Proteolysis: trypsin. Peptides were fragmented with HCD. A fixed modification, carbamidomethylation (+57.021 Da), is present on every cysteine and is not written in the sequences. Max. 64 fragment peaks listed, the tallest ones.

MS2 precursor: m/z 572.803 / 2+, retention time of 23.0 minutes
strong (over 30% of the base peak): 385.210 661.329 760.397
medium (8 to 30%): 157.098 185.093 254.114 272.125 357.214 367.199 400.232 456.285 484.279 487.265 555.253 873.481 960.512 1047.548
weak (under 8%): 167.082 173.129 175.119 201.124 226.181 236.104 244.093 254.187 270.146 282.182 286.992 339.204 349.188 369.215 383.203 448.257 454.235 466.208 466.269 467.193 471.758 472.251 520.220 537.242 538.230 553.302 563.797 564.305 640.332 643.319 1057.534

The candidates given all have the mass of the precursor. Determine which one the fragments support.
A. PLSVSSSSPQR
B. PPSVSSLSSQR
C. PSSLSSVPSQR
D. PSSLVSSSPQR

It's D: PSSLVSSSPQR. Series b and y, matched ions: 6 for A, 2 for B, 9 for C and 12 for D.

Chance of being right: 0.99
Ions assigned:
  175.119 y1
  400.232 y3
  487.265 y4
  661.329 y6
  760.397 y7
  873.481 y8
  960.512 y9
  1047.548 y10
  185.093 b2
  272.125 b3
  385.210 b4
  484.279 b5
  383.203 y3-NH3
  643.319 y6-H2O
  471.758 y9-H2O²⁺
  472.251 y9-NH3²⁺
  167.082 b2-H2O
  254.114 b3-H2O
  367.199 b4-H2O
  466.269 b5-H2O
  553.302 b6-H2O
  640.332 b7-H2O
  157.098 a2
  357.214 a4
  456.285 a5
  563.797 p-H2O²⁺
  173.129 internal SL-CO
  201.124 internal SL